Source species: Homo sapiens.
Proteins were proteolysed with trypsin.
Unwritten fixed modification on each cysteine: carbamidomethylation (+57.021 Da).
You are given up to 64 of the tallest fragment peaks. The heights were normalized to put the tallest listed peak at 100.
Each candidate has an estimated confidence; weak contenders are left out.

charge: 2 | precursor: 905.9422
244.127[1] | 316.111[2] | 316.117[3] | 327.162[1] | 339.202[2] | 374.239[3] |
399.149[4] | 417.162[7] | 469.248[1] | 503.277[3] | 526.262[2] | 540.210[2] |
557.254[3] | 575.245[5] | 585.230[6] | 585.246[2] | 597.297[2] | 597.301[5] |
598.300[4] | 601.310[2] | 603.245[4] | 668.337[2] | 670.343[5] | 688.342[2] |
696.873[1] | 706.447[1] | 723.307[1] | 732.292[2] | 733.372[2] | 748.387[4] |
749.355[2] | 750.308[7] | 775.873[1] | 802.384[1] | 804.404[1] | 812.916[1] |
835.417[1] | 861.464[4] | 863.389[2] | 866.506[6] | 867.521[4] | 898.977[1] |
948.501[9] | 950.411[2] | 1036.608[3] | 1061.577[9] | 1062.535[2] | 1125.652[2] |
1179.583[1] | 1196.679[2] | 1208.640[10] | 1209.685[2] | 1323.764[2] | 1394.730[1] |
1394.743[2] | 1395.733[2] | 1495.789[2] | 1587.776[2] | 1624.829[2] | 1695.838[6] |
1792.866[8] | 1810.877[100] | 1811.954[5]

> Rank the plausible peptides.
1. DAETWFLSKTEELNK, 99%

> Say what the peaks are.
374.24 = y3; 503.28 = y4; 733.37 = y6; 861.46 = y7; 948.50 = y8; 1061.58 = y9; 1208.64 = y10; 1394.73 = y11; 1495.79 = y12; 748.39 = y12²⁺; 1624.83 = y13; 812.92 = y13²⁺; 1695.84 = y14; 316.11 = b3; 417.16 = b4; 603.25 = b5; 750.31 = b6; 863.39 = b7; 950.41 = b8; 1179.58 = b10; 775.87 = b13²⁺; 244.13 = y2-NH3; 804.40 = y13-NH3²⁺; 399.15 = b4-H2O; 585.23 = b5-H2O; 732.29 = b6-H2O; 575.25 = a5; 1810.88 = p; 1395.73 = y11+i

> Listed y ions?
y3, y4, y6, y7, y8, y9, y10, y11, y12, y13 and y14.

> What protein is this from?
Keratin, type I cytoskeletal 16 (KRT16, P08779), residues 303 to 317.

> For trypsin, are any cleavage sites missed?
1 found, after K9.

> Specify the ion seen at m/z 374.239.
Peak m/z 374.239 -> y3: the last 3 residues (LNK), charge 1+.